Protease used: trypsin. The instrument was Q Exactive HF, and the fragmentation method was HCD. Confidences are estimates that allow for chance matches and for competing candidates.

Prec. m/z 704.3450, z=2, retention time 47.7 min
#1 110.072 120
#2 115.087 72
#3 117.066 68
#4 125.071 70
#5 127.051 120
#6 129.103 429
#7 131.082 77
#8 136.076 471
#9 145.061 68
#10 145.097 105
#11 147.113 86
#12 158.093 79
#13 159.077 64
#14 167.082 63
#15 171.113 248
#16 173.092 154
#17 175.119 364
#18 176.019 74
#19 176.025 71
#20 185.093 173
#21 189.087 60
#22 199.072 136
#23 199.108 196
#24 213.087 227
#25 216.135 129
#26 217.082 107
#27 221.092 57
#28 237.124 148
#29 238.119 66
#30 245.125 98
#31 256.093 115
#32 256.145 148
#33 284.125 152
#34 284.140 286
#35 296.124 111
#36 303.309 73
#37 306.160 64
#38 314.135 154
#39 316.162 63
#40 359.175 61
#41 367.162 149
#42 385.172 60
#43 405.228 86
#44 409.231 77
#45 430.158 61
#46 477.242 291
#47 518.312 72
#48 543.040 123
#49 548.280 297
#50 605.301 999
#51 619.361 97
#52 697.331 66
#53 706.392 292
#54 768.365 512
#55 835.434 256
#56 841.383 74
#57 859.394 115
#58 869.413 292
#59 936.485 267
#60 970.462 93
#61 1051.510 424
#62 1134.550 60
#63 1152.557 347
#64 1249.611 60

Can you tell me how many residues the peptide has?
A total of 13 residues.

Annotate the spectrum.
175.12 [y(1)], 306.16 [y(2)], 405.23 [y(3)], 518.31 [y(4)], 619.36 [y(5)], 706.39 [y(6)], 835.43 [y(7)], 936.49 [y(8)], 1051.51 [y(9)], 1152.56 [y(10)], 1249.61 [y(11)], 159.08 [b(2)], 158.09 [y(1)-NH3], 1134.55 [y(10)-H2O], 238.12 [b(3)-H2O], 131.08 [a(2)], 296.12 [internal-PTD-H2O], 314.14 [internal-PTD]

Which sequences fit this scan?
- ASPTDTESTIVMR (0.99)
Looks chimeric with: GSESSKPWPDATTYGAGSASR, charge 3, m/z 704.66; its peaks: 145.06 [b(2)], 477.24 [y(5)], 548.28 [y(6)], 605.30 [y(7)], 768.37 [y(8)], 859.39 [b(8)], 869.41 [y(9)], 970.46 [y(10)]